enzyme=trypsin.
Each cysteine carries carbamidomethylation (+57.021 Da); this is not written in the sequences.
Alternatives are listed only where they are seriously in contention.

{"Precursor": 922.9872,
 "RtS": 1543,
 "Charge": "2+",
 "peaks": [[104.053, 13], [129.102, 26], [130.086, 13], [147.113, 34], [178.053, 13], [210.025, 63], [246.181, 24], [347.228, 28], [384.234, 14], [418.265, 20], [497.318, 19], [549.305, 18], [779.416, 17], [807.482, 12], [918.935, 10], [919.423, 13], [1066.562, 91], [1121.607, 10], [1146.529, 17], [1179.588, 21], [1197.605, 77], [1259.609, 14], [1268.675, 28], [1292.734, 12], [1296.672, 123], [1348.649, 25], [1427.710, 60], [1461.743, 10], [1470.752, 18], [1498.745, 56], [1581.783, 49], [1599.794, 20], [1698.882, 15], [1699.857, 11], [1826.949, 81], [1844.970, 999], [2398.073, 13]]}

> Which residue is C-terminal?
The residue is lysine (K).

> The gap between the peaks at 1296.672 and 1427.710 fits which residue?
A gap of 131.038 fits methionine (M), residue mass 131.040.

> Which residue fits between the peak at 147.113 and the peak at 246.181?
The residue matching the gap of 99.068 is valine (V), residue mass 99.068.

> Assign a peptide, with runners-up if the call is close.
LNRLPAAASGDMVMATVK, probability 99%

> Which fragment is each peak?
y1+ 147.113
y2+ 246.181
y3+ 347.228
y4+ 418.265
y5+ 549.305
y7+ 779.416
y14+ 1348.649
y15+ 1461.743
b3+ 384.234
b4+ 497.318
b8+ 807.482
b11+ 1066.562
b12+ 1197.605
b13+ 1296.672
b14+ 1427.710
b15+ 1498.745
b16+ 1599.794
y1-H2O+ 129.102
y1-NH3+ 130.086
b12-H2O+ 1179.588
b16-H2O+ 1581.783
a13+ 1268.675
a15+ 1470.752
prec+ 1844.970
imm. M 104.053

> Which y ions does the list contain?
y1, y2, y3, y4, y5, y7, y14 and y15.

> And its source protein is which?
60S ribosomal protein L23, putative (ACA1_203760, L8GW62), residues 49 to 66.

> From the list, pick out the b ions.
b3, b4, b8, b11, b12, b13, b14, b15 and b16.

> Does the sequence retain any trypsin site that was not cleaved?
It contains 1, located after R3.